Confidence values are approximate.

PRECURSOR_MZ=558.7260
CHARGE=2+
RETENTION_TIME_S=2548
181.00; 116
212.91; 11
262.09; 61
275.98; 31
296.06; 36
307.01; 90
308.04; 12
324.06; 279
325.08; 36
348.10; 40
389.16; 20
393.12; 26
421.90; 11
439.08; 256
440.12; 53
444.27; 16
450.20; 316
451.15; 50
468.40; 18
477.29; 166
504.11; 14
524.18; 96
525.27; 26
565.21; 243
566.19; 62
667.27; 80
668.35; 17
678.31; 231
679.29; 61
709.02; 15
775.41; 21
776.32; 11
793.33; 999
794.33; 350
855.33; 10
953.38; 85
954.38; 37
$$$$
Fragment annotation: 262.09 [y2]; 296.06 [a2]; 307.01 [b2-NH3]; 324.06 [b2]; 393.12 [y3]; 439.08 [b3]; 440.12 [b3 13C]; 450.20 [y4]; 451.15 [y4 13C]; 477.29 [y8++]; 524.18 [a4]; 565.21 [y5]; 566.19 [y5 13C]; 667.27 [b5]; 668.35 [b5 13C]; 678.31 [y6]; 679.29 [y6 13C]; 775.41 [y7-H2O]; 793.33 [y7]; 794.33 [y7 13C]; 855.33 [b7]; 953.38 [y8]; 954.38 [y8 13C]
Potential peptides:
* YC[Carbamidomethyl]DIDGMSR (secure)
Chemical formula: C44H69N13O17S2
Theoretical neutral mass: 1115.4376 Da
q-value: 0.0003
Source protein: Endo-1,4-beta-glucanase (celM, Q601F0)
Location: 10-18
Species: Mesomycoplasma hyopneumoniae
Measured neutral mass: 1115.437 Da

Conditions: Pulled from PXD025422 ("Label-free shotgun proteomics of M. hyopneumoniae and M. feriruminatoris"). Organisms in this study: Mesomycoplasma hyopneumoniae 232 and Mycoplasma feriruminatoris. Sample conditions: strain: 232; material: cells; medium: Hayflick medium without glucose with 0.5% sodium pyruvate; time: 48 h growth. Enzyme: trypsin. Instrument = LTQ Orbitrap Velos; fragmentation = CID. Low-resolution MS/MS; allow 0.5 m/z on fragment masses.